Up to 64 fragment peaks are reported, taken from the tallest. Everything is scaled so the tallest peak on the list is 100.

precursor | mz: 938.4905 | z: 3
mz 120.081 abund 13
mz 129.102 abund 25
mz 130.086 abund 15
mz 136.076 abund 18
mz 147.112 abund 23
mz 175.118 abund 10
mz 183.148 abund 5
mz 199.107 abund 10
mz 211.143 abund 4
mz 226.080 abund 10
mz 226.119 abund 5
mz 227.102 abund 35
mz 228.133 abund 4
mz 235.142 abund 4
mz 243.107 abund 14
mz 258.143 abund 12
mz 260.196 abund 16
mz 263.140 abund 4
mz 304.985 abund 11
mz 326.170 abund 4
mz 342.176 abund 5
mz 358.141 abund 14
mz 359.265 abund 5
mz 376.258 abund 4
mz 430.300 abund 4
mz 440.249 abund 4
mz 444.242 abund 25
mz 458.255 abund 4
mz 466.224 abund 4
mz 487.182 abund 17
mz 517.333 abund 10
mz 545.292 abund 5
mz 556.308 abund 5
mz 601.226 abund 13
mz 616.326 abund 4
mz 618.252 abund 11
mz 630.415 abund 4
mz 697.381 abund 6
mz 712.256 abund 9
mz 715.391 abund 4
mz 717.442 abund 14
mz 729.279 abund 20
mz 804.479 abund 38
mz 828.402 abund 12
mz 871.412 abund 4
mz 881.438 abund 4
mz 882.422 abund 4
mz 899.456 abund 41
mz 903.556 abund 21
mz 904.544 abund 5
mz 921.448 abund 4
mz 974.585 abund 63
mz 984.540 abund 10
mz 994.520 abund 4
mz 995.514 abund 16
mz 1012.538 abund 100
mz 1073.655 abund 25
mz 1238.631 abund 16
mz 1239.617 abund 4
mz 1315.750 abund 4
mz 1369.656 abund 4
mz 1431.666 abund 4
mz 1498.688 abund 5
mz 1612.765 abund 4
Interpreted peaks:
m/z 129.102: y1-H2O
m/z 130.086: y1-NH3
m/z 147.112: y1
m/z 183.148: int(LP-CO)
m/z 199.107: int(PE-CO)
m/z 211.143: int(LP)
m/z 227.102: int(PE)
m/z 228.133: int(IN)
m/z 243.107: int(NQ)
m/z 258.143: int(AVS)
m/z 260.196: y2
m/z 342.176: int(NQV)
m/z 358.141: int(PEM)
m/z 359.265: y3
m/z 430.300: y4
m/z 487.182: int(PEME)
m/z 517.333: y5
m/z 556.308: b5
m/z 601.226: int(PEMEN)
m/z 630.415: y6
m/z 717.442: y7
m/z 804.479: y8
m/z 881.438: b9-H2O
m/z 882.422: b9-NH3
m/z 899.456: b9
m/z 903.556: y9
m/z 974.585: y10
m/z 984.540: a10
m/z 994.520: b10-H2O
m/z 995.514: b10-NH3
m/z 1012.538: b10
m/z 1073.655: y11
m/z 1238.631: b12
m/z 1315.750: y13
m/z 1612.765: b15
Candidate: KGEQINSAALPEMENQVAVSSLSAVIK (prob. 99%)
Formula: C120H205N33O42S
Monoisotopic mass: 2812.4641 Da
Share of listed intensity explained: 73%
Backbone bonds with an ion: 17 of 26
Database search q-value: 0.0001
Source protein: DNA mismatch repair protein Msh2 (Msh2, P43247)
Location: 249-275
Taxon: Mus musculus
Measured neutral mass: 2812.450 Da

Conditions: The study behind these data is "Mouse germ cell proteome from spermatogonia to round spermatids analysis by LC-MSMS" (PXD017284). This one is from Mus musculus. Sample conditions: material: male germ cells; fraction: fraction 3. Proteolytic enzyme: trypsin. Precursors were fragmented using HCD; instrument: Q Exactive HF.